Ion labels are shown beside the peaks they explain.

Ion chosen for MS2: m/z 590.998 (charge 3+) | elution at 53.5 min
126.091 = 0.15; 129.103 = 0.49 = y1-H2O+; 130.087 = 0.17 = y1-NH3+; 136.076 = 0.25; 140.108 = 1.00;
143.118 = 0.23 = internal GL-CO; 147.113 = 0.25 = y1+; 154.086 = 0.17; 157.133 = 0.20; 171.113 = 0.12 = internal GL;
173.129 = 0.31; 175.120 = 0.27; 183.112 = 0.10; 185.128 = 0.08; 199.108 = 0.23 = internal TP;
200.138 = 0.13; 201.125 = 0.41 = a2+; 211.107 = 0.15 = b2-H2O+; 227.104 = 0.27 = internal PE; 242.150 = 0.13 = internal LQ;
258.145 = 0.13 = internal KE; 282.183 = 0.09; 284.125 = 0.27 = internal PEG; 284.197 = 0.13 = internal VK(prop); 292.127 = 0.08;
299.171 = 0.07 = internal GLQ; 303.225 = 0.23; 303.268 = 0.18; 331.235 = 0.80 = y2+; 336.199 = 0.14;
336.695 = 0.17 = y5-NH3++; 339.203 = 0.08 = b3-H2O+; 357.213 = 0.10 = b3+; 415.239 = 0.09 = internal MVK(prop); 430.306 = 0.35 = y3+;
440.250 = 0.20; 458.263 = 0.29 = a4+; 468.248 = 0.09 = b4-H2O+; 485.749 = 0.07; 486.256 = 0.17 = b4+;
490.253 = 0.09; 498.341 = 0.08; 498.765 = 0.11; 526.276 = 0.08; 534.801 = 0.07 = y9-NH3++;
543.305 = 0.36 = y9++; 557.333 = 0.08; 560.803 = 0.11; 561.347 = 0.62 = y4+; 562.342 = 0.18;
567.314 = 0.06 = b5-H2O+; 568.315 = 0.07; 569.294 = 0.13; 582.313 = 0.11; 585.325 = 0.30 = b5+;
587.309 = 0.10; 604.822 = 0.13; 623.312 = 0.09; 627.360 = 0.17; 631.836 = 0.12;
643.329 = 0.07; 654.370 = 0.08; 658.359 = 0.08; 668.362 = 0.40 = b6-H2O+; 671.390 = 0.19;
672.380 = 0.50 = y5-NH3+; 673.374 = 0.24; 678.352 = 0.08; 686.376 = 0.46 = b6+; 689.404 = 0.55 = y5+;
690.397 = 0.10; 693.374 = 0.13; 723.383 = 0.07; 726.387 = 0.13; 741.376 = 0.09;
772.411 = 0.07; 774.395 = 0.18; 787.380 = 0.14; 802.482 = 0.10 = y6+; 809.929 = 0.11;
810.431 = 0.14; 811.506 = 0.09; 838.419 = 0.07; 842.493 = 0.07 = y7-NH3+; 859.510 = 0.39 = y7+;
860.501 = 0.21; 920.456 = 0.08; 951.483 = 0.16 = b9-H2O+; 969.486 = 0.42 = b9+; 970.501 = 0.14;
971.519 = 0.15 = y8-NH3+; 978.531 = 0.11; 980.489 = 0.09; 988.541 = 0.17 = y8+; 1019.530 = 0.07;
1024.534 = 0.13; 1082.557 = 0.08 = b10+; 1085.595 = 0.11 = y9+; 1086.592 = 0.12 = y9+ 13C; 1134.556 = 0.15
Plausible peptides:
1. DLKEVTPEGLQMVK(prop)K: strong, 90%
Modified residues: propionylation on K14
Chemical formula: C78H135N19O25S
Intensity explained: 55%
Cleavages seen: 12 of 14
Source protein: Bifunctional phosphoribosylaminoimidazole carboxylase/phosphoribosylaminoimidazole succinocarboxamide synthetase (PAICS, P22234)
Organism: Homo sapiens
Neutral mass: 1769.972 Da
Stretches of unproven order: D1-K3

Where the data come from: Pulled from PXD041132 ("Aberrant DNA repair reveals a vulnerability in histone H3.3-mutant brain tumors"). The analysed material came from Homo sapiens. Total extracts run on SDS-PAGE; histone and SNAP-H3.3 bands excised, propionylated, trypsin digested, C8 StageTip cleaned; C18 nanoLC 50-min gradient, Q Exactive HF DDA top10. Recorded for this sample: strain: U2OS; material: cells (histone gel bands from total extract). Proteins were cut into peptides with trypsin. Precursors were fragmented using HCD; instrument: Q Exactive HF.